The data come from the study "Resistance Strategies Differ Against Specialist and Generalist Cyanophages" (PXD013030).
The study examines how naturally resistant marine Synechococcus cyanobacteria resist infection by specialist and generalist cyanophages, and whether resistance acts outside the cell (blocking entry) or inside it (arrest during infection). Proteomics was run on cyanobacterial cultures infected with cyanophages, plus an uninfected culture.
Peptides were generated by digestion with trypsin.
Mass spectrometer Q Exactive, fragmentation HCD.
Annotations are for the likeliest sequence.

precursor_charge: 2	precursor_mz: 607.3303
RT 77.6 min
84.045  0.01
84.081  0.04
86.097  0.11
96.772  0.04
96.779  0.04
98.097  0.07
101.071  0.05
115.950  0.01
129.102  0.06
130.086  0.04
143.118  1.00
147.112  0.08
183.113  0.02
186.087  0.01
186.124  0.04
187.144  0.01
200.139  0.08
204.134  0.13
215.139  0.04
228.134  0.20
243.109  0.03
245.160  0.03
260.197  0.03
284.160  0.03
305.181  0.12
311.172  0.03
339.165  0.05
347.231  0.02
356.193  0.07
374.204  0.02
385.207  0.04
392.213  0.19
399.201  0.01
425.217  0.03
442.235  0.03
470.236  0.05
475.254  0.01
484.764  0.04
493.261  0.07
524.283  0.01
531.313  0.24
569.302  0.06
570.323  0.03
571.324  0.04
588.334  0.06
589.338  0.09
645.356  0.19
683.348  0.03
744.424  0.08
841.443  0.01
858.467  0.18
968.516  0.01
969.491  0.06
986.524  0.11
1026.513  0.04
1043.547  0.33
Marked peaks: Imm-Q-NH3 at 84.045, Imm-K-NH3 at 84.081, Imm-L/I at 86.097, Imm-Q at 101.071, y1-H2O+ at 129.102, y1-NH3+ at 130.086, a1+ at 143.118, y1+ at 147.112, int. GQ at 186.087, a2+ at 200.139, b2+ at 228.134, int. QN at 243.109, y2+ at 260.197, int. VNP at 311.172, b3-NH3+ at 339.165, y3+ at 347.231, b3+ at 356.193, int. PSSI at 385.207, int. GQNV at 399.201, int. NVNP at 425.217, b4+ at 470.236, y9-H2O++ at 484.764, y5+ at 531.313, b5+ at 569.302, y6+ at 645.356, b6+ at 683.348, y7+ at 744.424, y8-NH3+ at 841.443, y8+ at 858.467, y9-H2O+ at 968.516, y9-NH3+ at 969.491, y9+ at 986.524, y10-NH3+ at 1026.513, y10+ at 1043.547
Peptide call: (+57.02)-IGQNVNPSSIK
ID confidence: 80%
Other possibilities: anything else (20%)
Observed mass: 1212.646 Da